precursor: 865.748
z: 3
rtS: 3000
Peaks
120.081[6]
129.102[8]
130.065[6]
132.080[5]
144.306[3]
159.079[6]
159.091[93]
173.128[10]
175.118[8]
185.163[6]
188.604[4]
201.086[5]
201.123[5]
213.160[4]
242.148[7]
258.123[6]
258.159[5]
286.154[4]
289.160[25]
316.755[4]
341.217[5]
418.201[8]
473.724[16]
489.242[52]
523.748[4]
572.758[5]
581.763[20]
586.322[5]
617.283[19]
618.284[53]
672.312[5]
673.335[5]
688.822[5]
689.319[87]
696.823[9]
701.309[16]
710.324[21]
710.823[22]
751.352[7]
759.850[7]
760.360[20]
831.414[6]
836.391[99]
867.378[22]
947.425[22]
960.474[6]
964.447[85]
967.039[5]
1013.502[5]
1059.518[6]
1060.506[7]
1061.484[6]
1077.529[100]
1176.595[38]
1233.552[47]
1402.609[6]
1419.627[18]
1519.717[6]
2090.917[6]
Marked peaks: 175.118 = y1 | 289.160 = y2 | 418.201 = y3 | 489.242 = y4 | 618.284 = y5 | 689.319 = y6 | 836.391 = y7 | 964.447 = y8 | 1077.529 = y9 | 1176.595 = y10 | 201.123 = b2 | 586.322 = b6 | 831.414 = b9 | 960.474 = b10 | 581.763 = b12++ | 1233.552 = b13 | 617.283 = b13++ | 1419.627 = b14 | 710.324 = b14++ | 759.850 = b15++ | 947.425 = y8-NH3 | 473.724 = y8-H2O++ | 1059.518 = y9-H2O | 1060.506 = y9-NH3 | 673.335 = y11-NH3++ | 1061.484 = y19-NH3++ | 572.758 = b12-H2O++ | 1402.609 = b14-NH3 | 701.309 = b14-H2O++ | 751.352 = b15-NH3++ | 173.128 = a2 | 185.163 = internal-VL-CO | 201.086 = internal-AE | 213.160 = internal-VL | 242.148 = internal-LQ | 258.123 = internal-AW | 258.159 = internal-WV-CO | 286.154 = internal-WV | 341.217 = internal-VLQ | 120.081 = imm. F | 159.091 = imm. W | 710.823 = b14++ isotope
Peptide call: SLAGKQ[+0.9840]SSAESDAWVLQFAEAENR, firm, 99%
Theoretical neutral mass: 2594.2249 Da; From protein: Putative nucleotidyltransferase MAB21L1 (MAB21L1, Q13394); Neutral mass: 2594.222 Da; Order taken from the database: S1-L2, A3-Q6, S7-A9, S11-D12

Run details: The sample derives from Homo sapiens. Fragmentation was carried out by HCD.